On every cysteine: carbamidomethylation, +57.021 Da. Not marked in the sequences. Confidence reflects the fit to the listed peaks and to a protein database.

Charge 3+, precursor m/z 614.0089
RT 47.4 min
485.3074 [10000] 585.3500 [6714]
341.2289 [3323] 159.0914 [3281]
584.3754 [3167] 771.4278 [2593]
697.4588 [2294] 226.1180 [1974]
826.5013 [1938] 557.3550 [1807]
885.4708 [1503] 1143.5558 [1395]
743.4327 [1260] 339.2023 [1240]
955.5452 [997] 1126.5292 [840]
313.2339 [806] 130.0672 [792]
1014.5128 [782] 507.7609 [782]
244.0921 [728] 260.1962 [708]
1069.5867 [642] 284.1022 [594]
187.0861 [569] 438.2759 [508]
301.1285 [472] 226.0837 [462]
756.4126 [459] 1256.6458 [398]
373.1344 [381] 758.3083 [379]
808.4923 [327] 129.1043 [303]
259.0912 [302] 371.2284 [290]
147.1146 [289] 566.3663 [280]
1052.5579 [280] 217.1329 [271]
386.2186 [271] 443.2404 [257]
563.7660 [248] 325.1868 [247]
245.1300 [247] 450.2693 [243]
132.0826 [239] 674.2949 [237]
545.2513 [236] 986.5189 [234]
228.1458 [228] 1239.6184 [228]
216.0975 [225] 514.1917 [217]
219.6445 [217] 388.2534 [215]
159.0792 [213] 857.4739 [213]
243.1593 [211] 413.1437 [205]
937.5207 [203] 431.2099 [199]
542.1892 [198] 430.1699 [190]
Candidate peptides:
1. RALPFWNEEIVPQIK [0.99]
PTMs: none
Elemental formula: C87H134N22O22
Theoretical neutral mass: 1839.0043 Da
Mass error: +0.3 ppm
Share of listed intensity explained: 91%
Neutral mass: 1839.005 Da
Stretches of unproven order: R1-A2
Peak assignments:
m/z 147.11: y1
m/z 159.09: imm. W
m/z 216.10: NE-CO internal
m/z 217.13: PF-CO internal
m/z 219.64: b4(2+)
m/z 226.08: NE-H2O internal
m/z 226.12: PQ internal
m/z 228.15: b2
m/z 243.16: y4(2+)
m/z 244.09: NE internal
m/z 245.13: PF internal
m/z 259.09: EE internal
m/z 260.20: y2
m/z 301.13: WN internal
m/z 313.23: a3
m/z 325.19: VPQ internal
m/z 339.20: PQI internal
m/z 341.23: b3
m/z 371.23: y3-NH3
m/z 373.13: NEE internal
m/z 386.22: b6(2+)
m/z 388.25: y3
m/z 430.17: WNE internal
m/z 431.21: PFW internal
m/z 443.24: b7(2+)
m/z 485.31: y4
m/z 507.76: b8(2+)
m/z 545.25: PFWN internal
m/z 557.36: a5
m/z 563.77: b9-NH3(2+)
m/z 584.38: y5
m/z 585.35: b5
m/z 674.29: PFWNE internal
m/z 697.46: y6
m/z 743.43: a6
m/z 771.43: b6
m/z 808.49: y7-H2O
m/z 826.50: y7
m/z 857.47: a7
m/z 885.47: b7
m/z 955.55: y8
m/z 986.52: a8
m/z 1014.51: b8
m/z 1052.56: y9-NH3
m/z 1069.59: y9
m/z 1126.53: b9-NH3
m/z 1143.56: b9
m/z 1239.62: b10-NH3
m/z 1256.65: b10

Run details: Organism(s): Homo sapiens. MS/MS fragmentation: HCD.